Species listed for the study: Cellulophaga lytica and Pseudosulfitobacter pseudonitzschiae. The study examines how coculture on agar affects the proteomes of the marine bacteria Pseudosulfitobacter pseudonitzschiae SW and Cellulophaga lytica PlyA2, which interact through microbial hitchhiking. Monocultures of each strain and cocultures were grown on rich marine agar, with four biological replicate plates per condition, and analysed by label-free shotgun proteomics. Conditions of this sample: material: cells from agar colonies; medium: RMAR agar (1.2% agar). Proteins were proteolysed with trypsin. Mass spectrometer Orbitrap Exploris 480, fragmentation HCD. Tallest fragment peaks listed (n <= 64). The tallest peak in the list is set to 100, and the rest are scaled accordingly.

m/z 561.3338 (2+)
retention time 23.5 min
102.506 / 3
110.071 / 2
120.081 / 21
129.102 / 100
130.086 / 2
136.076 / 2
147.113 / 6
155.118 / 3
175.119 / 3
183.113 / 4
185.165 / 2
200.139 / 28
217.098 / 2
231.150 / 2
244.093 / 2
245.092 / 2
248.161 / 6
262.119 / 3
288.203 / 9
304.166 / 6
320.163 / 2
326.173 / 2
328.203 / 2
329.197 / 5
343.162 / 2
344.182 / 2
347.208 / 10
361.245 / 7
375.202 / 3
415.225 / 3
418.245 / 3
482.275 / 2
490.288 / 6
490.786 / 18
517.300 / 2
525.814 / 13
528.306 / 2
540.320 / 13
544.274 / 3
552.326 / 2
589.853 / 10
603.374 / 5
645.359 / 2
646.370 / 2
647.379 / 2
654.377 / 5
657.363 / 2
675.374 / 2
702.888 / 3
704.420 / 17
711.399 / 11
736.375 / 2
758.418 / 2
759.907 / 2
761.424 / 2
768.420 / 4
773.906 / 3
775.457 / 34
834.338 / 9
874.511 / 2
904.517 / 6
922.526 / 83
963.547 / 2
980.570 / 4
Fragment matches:
129.10,y1-H2O
922.53,y8
775.46,y7
200.14,b2
120.08,immonium F
704.42,y6
525.81,y9^2
347.21,b3
361.25,y3
248.16,y2
147.11,y1
904.52,y8-H2O
490.29,y4
603.37,y5
329.20,b3-H2O
183.11,b2-NH3
418.25,b4
517.30,y9-NH3^2
130.09,y1-NH3
344.18,TLE internal
761.42,b7
320.16,FAT internal
552.33,p-H2O^2
874.51,b8
326.17,TLE-H2O internal
Best candidate: AKFATLELTK
Est. probability: 0.99
Runners-up: none in contention
Calculated mass: 1120.6492 Da
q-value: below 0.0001
From protein: 3-hydroxyacyl-CoA dehydrogenase NAD-binding protein (Celly_2545, F0RIL8)
Neutral mass: 1120.653 Da
Order not shown by the fragments: none